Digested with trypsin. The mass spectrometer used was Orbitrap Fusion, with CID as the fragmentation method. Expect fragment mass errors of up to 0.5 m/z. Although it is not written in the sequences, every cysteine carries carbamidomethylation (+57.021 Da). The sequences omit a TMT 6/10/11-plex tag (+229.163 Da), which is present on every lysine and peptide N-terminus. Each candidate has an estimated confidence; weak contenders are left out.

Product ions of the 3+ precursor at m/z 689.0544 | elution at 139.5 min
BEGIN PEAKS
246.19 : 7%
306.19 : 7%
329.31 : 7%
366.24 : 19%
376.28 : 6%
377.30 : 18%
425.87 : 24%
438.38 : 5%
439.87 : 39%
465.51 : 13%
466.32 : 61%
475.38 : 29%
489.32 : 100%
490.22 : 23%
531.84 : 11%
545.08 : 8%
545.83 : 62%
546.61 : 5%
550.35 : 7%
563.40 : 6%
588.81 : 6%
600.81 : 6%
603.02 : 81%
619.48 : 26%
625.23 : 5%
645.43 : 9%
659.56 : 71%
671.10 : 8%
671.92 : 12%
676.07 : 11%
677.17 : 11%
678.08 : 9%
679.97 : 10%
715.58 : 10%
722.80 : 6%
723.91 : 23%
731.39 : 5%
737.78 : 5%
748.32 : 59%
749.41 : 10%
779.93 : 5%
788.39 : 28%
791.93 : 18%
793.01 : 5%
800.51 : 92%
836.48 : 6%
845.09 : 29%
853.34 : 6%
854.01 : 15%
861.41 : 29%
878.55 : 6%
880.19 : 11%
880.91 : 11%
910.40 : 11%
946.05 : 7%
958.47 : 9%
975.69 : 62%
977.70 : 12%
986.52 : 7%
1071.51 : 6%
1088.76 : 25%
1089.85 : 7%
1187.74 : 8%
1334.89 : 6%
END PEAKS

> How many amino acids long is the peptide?
Number of residues: 16.

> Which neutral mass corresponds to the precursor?
In daltons, 2064.141, from (m/z − 1.00728) × 3.

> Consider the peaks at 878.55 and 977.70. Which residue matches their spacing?
They sit 99.15 apart, and that matches valine (V) (residue mass 99.07).

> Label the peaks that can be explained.
306.19 is y2+ | 377.30 is y3+ | 619.48 is y5+ | 748.32 is y6+ | 861.41 is y7+ | 975.69 is y8+ | 1088.76 is y9+ | 545.08 is y9++ | 1187.74 is y10+ | 1334.89 is y11+ | 800.51 is y14++ | 329.31 is b1+ | 466.32 is b2+ | 563.40 is b3+ | 366.24 is b5++ | 878.55 is b6+ | 439.87 is b6++ | 977.70 is b7+ | 489.32 is b7++ | 545.83 is b8++ | 603.02 is b9++ | 659.56 is b10++ | 723.91 is b11++ | 788.39 is b12++ | 845.09 is b13++ | 880.91 is b14++ | 946.05 is b15++ | 438.38 is a2+ | 749.41 is y6+ isotope | 1089.85 is y9+ isotope

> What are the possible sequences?
#1 VHPPAFVLNLEEIAMR | 0.99